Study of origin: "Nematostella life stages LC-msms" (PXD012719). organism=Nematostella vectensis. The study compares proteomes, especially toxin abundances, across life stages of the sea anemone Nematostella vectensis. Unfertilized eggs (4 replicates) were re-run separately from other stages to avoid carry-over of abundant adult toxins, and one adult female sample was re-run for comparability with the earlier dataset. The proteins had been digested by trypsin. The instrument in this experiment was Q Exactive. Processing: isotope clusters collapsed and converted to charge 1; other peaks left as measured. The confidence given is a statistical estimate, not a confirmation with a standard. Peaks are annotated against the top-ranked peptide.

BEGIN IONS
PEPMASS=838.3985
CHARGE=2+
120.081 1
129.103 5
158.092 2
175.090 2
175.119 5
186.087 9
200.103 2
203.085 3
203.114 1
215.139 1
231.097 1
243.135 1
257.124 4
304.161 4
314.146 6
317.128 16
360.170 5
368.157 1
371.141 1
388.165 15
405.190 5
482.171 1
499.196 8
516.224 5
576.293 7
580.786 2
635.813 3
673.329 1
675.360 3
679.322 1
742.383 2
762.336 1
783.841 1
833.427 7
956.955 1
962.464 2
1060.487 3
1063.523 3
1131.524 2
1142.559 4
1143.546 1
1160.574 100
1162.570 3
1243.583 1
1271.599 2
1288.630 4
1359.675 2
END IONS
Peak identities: {"y1 +R": 175.119, "y5": 576.293, "y6 +V": 675.360, "y8 +SA": 833.427, "y9 +E": 962.464, "y10 +T": 1063.523, "y11 +P": 1160.574, "y11++": 580.786, "y12 +Q": 1288.630, "y13 +A": 1359.675, "b2 +MA": 203.085, "b3 +N": 317.128, "b4 +A": 388.165, "b5 +Q": 516.224, "y1-NH3": 158.092, "y11-H2O": 1142.559, "y11-NH3": 1143.546, "y12-NH3": 1271.599, "y12-H2O++": 635.813, "b4-NH3": 371.141, "b5-NH3": 499.196, "a2": 175.090, "a4": 360.170, "internal AN": 186.087, "internal AQ": 200.103, "internal TE": 231.097, "internal ANA": 257.124, "internal NAQ": 314.146}
Top candidate: MANAQPTESAVGNMVR (very high)
Monoisotopic mass: 1674.7818 Da
Intensity explained: 85%
Bond coverage: 10 of 15
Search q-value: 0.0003
From protein: Translation initiation factor eIF2B subunit beta (NEMVEDRAFT_v1g240614, A7RTR4)
Neutral mass: 1674.782 Da
Residues the ladder does not order: M1-A2, S9-A10, G12-V15